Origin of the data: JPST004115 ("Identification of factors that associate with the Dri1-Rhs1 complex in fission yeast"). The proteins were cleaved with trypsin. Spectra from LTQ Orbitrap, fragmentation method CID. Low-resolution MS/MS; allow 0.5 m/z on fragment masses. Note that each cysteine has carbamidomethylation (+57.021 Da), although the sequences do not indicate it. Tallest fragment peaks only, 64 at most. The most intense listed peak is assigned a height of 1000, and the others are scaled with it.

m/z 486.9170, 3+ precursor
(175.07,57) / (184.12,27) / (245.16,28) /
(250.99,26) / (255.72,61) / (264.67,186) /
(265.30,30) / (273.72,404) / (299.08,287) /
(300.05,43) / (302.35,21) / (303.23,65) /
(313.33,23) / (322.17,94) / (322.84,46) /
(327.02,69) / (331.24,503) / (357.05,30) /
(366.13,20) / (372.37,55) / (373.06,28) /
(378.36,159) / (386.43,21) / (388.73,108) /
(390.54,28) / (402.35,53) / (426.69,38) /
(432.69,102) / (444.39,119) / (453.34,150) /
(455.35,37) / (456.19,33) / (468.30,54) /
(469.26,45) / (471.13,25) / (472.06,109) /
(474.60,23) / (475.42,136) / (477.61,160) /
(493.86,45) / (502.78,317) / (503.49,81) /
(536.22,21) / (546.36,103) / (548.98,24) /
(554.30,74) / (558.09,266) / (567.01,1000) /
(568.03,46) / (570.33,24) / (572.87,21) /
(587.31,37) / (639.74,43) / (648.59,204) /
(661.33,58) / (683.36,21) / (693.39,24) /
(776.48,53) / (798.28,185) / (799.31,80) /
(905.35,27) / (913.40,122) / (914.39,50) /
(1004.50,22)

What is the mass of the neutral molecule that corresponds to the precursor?
1457.729 Da, which is the difference m/z − 1.00728 multiplied by 3.

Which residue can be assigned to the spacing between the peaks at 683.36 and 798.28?
Gap: 114.92 | Match: aspartate (D) | Residue mass: 115.03

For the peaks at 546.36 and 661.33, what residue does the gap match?
It works out to 114.97, which fits aspartate (D) (residue mass 115.03).

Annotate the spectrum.
175.07 (y(1)) | 245.16 (y(4)^2) | 273.72 (y(5)^2) | 299.08 (a(2)) | 303.23 (y(2)) | 322.17 (y(6)-H2O^2) | 331.24 (y(6)^2) | 378.36 (y(10)^3) | 388.73 (y(7)^2) | 402.35 (y(3)) | 432.69 (y(11)^3) | 444.39 (y(8)-H2O^2) | 453.34 (y(8)^2) | 455.35 (b(3)) | 502.78 (y(9)^2) | 546.36 (y(5)) | 554.30 (b(4)) | 567.01 (y(10)^2) | 648.59 (y(11)^2) | 661.33 (y(6)) | 683.36 (b(5)) | 776.48 (y(7)) | 798.28 (b(6)) | 799.31 (b(6) 13C) | 905.35 (y(8)) | 913.40 (b(7)) | 914.39 (b(7) 13C) | 1004.50 (y(9))

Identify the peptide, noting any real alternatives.
YYKVEDDGSVKR
Est. probability: 0.99